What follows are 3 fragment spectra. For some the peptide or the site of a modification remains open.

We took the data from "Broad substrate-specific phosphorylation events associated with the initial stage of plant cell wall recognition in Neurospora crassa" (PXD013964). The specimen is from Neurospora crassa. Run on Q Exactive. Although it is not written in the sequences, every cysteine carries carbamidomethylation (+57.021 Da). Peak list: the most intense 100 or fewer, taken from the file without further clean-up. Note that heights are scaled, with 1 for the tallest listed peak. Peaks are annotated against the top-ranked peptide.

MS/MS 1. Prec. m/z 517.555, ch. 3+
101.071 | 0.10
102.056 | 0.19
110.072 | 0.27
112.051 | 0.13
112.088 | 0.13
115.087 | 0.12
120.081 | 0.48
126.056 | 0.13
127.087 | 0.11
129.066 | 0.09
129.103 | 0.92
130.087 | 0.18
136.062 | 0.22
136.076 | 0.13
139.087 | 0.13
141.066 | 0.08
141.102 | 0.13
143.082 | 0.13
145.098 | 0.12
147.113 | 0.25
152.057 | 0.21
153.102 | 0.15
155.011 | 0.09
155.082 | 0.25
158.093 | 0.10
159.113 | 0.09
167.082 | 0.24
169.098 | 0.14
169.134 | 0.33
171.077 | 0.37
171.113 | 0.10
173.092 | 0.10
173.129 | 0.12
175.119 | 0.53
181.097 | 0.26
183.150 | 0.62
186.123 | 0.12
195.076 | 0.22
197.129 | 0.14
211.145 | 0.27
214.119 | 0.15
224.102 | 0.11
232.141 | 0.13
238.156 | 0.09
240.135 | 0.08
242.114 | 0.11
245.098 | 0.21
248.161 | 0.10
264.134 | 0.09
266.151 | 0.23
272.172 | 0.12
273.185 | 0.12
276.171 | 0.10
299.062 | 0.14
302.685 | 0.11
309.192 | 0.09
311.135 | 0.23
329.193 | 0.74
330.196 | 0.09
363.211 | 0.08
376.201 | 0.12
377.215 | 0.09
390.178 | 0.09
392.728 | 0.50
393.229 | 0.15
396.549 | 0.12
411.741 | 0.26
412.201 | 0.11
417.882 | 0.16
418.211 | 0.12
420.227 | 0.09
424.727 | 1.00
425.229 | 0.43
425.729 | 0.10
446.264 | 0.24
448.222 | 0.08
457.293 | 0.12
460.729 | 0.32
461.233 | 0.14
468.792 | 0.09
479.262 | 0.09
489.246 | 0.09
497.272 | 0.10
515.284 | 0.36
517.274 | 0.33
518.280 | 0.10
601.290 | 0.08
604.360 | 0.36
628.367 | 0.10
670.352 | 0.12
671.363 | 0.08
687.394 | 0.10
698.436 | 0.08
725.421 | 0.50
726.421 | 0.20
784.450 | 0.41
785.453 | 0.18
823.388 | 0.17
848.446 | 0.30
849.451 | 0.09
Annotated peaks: 112.088 imm R-NH3, 120.081 imm F, 158.093 y1-NH3, 171.077 b2-H3PO4, 175.119 y1, 232.141 y2, 242.114 b3-H3PO4, 302.685 y5 2+, 329.193 y3, 330.196 y3 iso1, 376.201 y6 2+, 392.728 y7-CH4SO 2+, 393.229 y7-CH4SO 2+ iso1, 424.727 y7 2+, 425.229 y7 2+ iso1, 425.729 y7 2+ iso2, 457.293 y4, 604.360 y5, 687.394 y6-CH4SO, 784.450 y7-CH4SO, 785.453 y7-CH4SO iso1, 848.446 y7, 849.451 y7 iso1
ID: S[Phospho]TAS[Phospho]PVPM[Oxidation]FKPGR
Certainty: fair
Not ruled out: ST[Phospho]AS[Phospho]PVPM[Oxidation]FKPGR (speculative)
The fragments leave the site open.

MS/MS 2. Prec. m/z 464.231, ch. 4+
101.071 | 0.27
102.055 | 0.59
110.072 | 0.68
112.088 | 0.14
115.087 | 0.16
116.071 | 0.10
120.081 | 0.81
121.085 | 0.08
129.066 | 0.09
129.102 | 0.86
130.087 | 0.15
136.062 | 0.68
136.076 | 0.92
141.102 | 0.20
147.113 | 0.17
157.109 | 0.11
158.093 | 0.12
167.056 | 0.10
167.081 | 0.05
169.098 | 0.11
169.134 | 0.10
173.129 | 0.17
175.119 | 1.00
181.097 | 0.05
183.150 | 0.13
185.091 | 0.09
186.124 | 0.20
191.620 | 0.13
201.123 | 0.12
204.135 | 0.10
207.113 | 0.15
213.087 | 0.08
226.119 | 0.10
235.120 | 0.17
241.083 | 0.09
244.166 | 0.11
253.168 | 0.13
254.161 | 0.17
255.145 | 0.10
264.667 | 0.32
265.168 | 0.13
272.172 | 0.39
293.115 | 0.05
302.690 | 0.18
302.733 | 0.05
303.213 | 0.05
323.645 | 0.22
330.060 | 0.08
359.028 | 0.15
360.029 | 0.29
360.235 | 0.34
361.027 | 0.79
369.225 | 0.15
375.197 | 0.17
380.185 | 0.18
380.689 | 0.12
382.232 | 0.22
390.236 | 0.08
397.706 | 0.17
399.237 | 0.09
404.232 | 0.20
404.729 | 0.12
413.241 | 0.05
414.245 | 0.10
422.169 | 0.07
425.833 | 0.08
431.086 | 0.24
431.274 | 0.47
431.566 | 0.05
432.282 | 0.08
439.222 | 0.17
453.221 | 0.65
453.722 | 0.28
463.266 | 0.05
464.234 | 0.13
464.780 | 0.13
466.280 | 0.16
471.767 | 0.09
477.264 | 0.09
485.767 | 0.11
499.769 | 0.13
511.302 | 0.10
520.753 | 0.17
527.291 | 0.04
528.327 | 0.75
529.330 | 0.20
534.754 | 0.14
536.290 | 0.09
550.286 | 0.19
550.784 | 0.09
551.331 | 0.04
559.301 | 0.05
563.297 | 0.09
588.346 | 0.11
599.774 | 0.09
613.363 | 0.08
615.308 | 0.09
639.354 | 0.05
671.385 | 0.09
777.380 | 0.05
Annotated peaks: 101.071 imm Q, 102.055 imm E, 112.088 imm R-NH3, 136.076 imm Y, 157.109 b2 2+, 158.093 y1-NH3, 175.119 y1, 191.620 b3-H3PO4 2+, 226.119 internal-PAG, 264.667 y5 2+, 265.168 y5 2+ iso1, 303.213 y2, 323.645 b5-H2O 2+, 360.235 y3, 380.185 b6-H2O 2+, 380.689 b6-H2O 2+ iso1, 382.232 b3-H3PO4, 404.232 b7-H3PO4 2+, 404.729 b7-H3PO4 2+ iso1, 414.245 y4-NH3, 431.274 y4, 432.282 y4 iso1, 453.221 b7 2+, 453.722 b7 2+ iso1, 464.234 precursor 4+, 485.767 b8-H3PO4 2+, 511.302 y5-NH3, 528.327 y5, 529.330 y5 iso1, 534.754 b8 2+, 550.286 b9-H3PO4 2+, 550.784 b9-H3PO4 2+ iso1, 639.354 y6-H2O, 777.380 b6
ID: RRS[Phospho]PSIQYEEPAGKR
Certainty: good
Not ruled out: RRSPS[Phospho]IQYEEPAGKR (speculative)
The fragments leave the site open.
Elemental formula: C75H125N26O27P

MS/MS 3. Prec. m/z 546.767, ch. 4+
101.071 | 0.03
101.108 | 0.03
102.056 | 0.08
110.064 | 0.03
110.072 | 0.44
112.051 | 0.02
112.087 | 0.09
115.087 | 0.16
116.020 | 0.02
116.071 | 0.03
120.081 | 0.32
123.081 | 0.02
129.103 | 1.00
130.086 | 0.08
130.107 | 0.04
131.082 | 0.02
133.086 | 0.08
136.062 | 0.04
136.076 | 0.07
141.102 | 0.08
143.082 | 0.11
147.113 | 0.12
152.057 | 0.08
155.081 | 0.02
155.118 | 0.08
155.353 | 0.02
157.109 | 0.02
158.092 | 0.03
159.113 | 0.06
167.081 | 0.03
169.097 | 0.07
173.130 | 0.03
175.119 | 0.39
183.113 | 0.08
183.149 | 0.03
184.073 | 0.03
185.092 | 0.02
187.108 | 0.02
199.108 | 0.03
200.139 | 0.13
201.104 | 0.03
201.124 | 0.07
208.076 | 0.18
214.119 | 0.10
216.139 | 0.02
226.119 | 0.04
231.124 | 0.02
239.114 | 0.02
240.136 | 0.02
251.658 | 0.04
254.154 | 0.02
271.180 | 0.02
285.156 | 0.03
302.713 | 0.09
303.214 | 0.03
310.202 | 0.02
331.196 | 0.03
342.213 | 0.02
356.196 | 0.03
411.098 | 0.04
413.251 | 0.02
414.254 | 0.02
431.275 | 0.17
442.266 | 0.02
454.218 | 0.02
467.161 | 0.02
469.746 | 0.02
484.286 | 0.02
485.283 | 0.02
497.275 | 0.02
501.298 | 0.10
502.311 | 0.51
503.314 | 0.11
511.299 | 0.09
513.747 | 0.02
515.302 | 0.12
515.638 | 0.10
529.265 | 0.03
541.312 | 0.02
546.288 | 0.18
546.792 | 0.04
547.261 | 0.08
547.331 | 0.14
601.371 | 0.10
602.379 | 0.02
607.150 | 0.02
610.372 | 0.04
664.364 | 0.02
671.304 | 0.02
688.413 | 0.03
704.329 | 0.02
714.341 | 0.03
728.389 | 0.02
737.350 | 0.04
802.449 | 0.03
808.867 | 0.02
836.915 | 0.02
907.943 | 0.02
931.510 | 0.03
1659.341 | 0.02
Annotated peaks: 101.108 a1, 102.056 imm E, 112.087 imm R-NH3, 157.109 y1-H2O, 158.092 y1-NH3, 175.119 y1, 183.113 b2-NH3, 200.139 b2, 214.119 internal-AAA, 216.139 y4 2+, 251.658 y5 2+, 254.154 b3-NH3, 271.180 b3, 285.156 internal-AAAA, 342.213 b4, 413.251 b5, 431.275 y4, 484.286 b6, 485.283 y5-NH3, 502.311 y5, 503.314 y5 iso1, 513.747 b11-H3PO4 2+, 601.371 y6, 602.379 y6 iso1, 671.304 y12 2+, 688.413 y7, 737.350 y14-H3PO4 2+, 802.449 y8, 836.915 y16-H3PO4 2+, 907.943 y18-H3PO4 2+, 931.510 y9
ID: KAAAAAKDDS[Phospho]DKENSVAGAKR as its M+1 isotope
Certainty: firm
Not ruled out: none
Elemental formula: C85H148N29O36P